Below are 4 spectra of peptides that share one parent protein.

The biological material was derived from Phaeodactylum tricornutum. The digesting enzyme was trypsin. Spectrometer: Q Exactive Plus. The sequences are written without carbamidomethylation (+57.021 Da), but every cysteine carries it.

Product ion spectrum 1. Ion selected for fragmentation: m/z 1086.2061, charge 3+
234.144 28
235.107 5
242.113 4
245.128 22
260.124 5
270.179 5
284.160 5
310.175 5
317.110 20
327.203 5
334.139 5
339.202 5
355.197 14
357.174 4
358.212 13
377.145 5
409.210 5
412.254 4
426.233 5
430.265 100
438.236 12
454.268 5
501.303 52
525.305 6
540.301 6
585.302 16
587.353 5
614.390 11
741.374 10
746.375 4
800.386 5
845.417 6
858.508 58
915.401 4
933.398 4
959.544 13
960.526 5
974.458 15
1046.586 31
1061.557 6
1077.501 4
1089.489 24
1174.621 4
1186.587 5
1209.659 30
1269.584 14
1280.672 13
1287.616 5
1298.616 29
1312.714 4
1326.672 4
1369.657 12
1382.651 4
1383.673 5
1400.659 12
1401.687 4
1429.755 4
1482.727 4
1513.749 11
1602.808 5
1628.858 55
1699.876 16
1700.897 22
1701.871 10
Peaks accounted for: y(2) at 234.14, y(4) at 430.27, y(5) at 501.30, y(6) at 614.39, y(8) at 858.51, y(9) at 959.54, y(10) at 1046.59, y(11) at 1209.66, y(12) at 1280.67, b(3) at 270.18, b(4) at 327.20, b(9) at 845.42, b(10) at 974.46, b(11) at 1089.49, b(14) at 1400.66, b(15) at 1513.75, y(4)-18 at 412.25, b(13)-18 at 1269.58, b(14)-18 at 1382.65, internal AY at 235.11, internal PF at 245.13, internal PVS at 284.16, internal SND at 317.11, internal DFA at 334.14, internal APVS at 355.20, internal PFI at 358.21, internal NDF at 377.15
Shortlist:
1) GVLGSNM[Oxidation]GLEDPTLLSNDFAYSTPFIAPVSK (confidence 99%)
Probably co-isolated: TGTLVAPEDLLTTLETNVAGR/2 at m/z 1086.08, with b(3) at 260.12, y(7) at 746.38, y(10) at 1061.56, y(16) at 1699.88

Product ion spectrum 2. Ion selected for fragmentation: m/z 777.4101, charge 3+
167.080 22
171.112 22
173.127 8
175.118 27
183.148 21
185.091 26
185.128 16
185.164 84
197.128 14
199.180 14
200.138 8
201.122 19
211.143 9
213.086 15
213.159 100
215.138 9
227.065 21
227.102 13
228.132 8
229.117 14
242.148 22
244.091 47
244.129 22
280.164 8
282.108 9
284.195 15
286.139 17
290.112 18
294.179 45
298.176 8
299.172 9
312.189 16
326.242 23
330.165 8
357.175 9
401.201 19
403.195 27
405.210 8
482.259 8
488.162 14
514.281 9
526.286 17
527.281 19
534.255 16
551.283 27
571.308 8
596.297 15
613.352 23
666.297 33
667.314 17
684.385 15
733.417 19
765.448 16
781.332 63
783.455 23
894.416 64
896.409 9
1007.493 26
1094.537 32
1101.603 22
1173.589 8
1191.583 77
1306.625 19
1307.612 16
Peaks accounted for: y(2) at 294.18, y(4) at 551.28, y(6) at 781.33, y(7) at 894.42, y(8) at 1007.49, y(9) at 1094.54, y(10) at 1191.58, y(10)^2 at 596.30, b(2) at 213.16, b(3) at 326.24, b(6) at 613.35, b(8) at 783.46, y(3)-18 at 405.21, y(4)-17 at 534.26, b(8)-18 at 765.45, a(2) at 185.16, internal PS-18 at 167.08, internal LG at 171.11, internal SL-28 at 173.13, internal PS at 185.09, internal LA at 185.13, internal SL at 201.12, internal DP at 213.09, internal DL at 229.12, internal LQ at 242.15, internal QD at 244.09, internal PSL-18 at 280.16, internal VLA at 284.20, internal DLG at 286.14, internal PSL at 298.18, internal GLQ at 299.17, internal TDL at 330.17, internal LQD at 357.18, internal LATD at 401.20, internal DDQE at 488.16, internal PSLLD at 526.29
Shortlist:
1) LVLATDLGLQDPSLLDDQEFK (confidence 99%)

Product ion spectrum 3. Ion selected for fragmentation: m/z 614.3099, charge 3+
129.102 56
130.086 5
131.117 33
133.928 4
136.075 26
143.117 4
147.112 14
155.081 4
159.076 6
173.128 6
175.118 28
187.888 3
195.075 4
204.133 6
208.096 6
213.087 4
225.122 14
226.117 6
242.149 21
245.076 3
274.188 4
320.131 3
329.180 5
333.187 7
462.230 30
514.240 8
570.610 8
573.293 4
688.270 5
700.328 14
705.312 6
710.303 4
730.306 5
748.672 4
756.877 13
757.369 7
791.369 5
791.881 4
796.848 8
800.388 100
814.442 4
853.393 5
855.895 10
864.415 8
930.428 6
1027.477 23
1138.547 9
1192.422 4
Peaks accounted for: y(1) at 175.12, y(3) at 333.19, y(4) at 462.23, y(6) at 705.31, y(8) at 930.43, y(9) at 1027.48, y(9)^2 at 514.24, y(12)^2 at 700.33, y(13)^2 at 756.88, y(14)^2 at 800.39, y(15)^2 at 864.42, b(2) at 242.15, b(3) at 329.18, b(7) at 814.44, y(14)-17^2 at 791.88, y(15)-17^2 at 855.90, b(2)-17 at 225.12, internal GT at 159.08, internal PQ at 226.12, internal DE at 245.08
Shortlist:
1) LQSISREPPQQDEGTR (confidence 99%)

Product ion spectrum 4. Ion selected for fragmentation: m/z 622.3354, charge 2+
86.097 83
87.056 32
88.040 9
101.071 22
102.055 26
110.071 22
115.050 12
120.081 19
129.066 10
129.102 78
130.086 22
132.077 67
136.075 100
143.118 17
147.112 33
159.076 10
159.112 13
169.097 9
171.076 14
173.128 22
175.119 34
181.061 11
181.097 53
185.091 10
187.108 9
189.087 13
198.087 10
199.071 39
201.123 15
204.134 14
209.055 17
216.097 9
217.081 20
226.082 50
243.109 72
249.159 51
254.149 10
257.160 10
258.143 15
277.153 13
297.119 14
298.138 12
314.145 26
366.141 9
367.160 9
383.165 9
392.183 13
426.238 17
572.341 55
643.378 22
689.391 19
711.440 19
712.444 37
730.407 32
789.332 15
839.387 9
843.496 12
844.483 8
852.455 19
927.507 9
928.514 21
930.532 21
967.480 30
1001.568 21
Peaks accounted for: y(1) at 147.11, y(5) at 572.34, y(6) at 643.38, y(7) at 730.41, y(8) at 843.50, y(9) at 930.53, y(10) at 1001.57, b(2) at 243.11, b(3) at 314.15, y(1)-18 at 129.10, y(1)-17 at 130.09, y(2)-18 at 257.16, y(2)-17 at 258.14, b(2)-17 at 226.08, b(3)-17 at 297.12, b(4)-18 at 383.17, b(9)-17 at 839.39, a(1) at 87.06, internal PSLQ at 426.24, immonium L/I at 86.10, immonium Q at 101.07
Shortlist:
1) NQASLSAPSLQK (confidence 99%)

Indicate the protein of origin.
Uncharacterized protein (PHATRDRAFT_44924, B7FW47).

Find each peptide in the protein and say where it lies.
LVLATDLGLQDPSLLDDQEFK (92-112), GVLGSNMGLEDPTLLSNDFAYSTPFIAPVSK (282-312), LQSISREPPQQDEGTR (468-483), NQASLSAPSLQK (511-522).

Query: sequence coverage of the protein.
They cover 11% of the protein, 80 of its 743 residues.